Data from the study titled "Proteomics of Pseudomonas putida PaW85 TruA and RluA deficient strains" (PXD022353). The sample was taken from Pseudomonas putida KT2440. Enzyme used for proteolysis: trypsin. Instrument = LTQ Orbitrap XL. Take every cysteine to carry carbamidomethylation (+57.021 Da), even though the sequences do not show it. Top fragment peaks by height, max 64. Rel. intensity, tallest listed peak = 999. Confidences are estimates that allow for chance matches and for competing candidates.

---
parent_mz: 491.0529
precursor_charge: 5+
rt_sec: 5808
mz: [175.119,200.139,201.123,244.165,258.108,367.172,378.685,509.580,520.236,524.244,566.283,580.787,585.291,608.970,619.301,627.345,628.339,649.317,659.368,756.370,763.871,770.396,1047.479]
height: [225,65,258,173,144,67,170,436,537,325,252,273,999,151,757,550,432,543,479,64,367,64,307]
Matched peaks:
175.119 y1 +R
520.236 y4 +ETD
619.301 y5 +V
378.685 y6++ +H
1047.479 y9 +GAY
524.244 y9++
580.787 y10++ +I
649.317 y11++ +H
763.871 y13++ +TQ
509.580 y13+++
566.283 y15+++ +GI
585.291 y16+++ +G
608.970 y17+++ +A
200.139 b2 +AK
627.345 b7
258.108 internal AGE
367.172 internal TQH
Best match: AKVAAGEAGGITQHIGAYHVETDR, 0.99
PTMs: none
Explained intensity: 81%
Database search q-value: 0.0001
Protein: Translation initiation factor IF-2 (infB, Q88DV7)
Residues: 371-394
Taxon: Pseudomonas putida
Observed mass: 2450.228 Da